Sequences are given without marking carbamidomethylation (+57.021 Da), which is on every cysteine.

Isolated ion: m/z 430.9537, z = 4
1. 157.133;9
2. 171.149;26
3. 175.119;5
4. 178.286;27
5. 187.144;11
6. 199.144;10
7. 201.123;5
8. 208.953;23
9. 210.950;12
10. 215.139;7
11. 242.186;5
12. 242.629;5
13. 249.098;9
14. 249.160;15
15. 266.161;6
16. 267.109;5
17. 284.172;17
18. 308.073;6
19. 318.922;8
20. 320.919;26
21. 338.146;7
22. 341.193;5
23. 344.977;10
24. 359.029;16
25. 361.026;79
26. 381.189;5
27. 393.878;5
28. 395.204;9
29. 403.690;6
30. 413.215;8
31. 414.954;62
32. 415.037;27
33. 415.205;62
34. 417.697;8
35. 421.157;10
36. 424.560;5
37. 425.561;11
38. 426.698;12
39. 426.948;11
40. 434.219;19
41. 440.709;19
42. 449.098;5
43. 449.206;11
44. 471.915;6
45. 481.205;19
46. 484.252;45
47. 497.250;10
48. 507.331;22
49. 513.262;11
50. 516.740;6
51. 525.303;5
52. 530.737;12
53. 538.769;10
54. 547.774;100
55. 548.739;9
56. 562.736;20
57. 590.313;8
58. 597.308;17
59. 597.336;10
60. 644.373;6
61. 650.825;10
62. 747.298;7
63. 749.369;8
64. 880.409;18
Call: M[Oxidation]CIFQHQYLAEHK
Confidence: 0.99
Mods: oxidation on M1
Molecular formula: C76H113N21O21S2
Theoretical neutral mass: 1719.7861 Da
Precursor error: -0.3 ppm
Intensity explained: 35%
Bond coverage: 8 of 12
Taxon: Escherichia coli
Neutral mass: 1719.786 Da
Explained peaks: 284.17 = y2+ | 413.22 = y3+ | 484.25 = y4+ | 242.63 = y4++ | 597.34 = y5+ | 513.26 = y8++ | 650.83 = y10++ | 434.22 = y10+++ | 471.92 = y11+++ | 308.07 = b2+ | 421.16 = b3+ | 481.21 = b7++ | 562.74 = b8++ | 266.16 = y2-H2O+ | 395.20 = y3-H2O+ | 414.95 = precursor-CH4SO++++ | 426.70 = precursor-NH3++++ | 338.15 = internal AEH | 415.21 = precursor-CH4SO++++ M+1 | 426.95 = precursor-NH3++++ M+1

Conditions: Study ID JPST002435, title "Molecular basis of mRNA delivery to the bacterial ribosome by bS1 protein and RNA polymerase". Sample from Escherichia coli. The sample: fraction: peptide SEC fraction 11. Peptides were produced with trypsin as the protease. Measurements were performed with Orbitrap Fusion Lumos as the instrument.